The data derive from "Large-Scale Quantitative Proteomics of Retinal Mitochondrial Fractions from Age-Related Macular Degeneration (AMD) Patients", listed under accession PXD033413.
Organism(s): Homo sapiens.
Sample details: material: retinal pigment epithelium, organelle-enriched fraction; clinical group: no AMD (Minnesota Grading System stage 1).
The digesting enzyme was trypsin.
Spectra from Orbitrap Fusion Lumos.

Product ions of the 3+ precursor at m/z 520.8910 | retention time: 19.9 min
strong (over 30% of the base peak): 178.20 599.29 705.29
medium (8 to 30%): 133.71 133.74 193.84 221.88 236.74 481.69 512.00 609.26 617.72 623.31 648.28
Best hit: ARQENPC(cam)GPC(cam)SER, probability 0.90
PTMs: carbamidomethylation on C7 and carbamidomethylation on C10
Formula: C59H97N23O23S2
Error: -3.7 ppm
Cleavages seen: 3 of 12
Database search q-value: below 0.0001
Protein match: Isoform VEGF165 of Vascular endothelial growth factor A, long form (VEGFA, P15692-4)
Protein positions: 137-149
Species: Homo sapiens
Peaks accounted for:
648.28,y5
705.29,y6
481.69,y8 2+
599.29,b5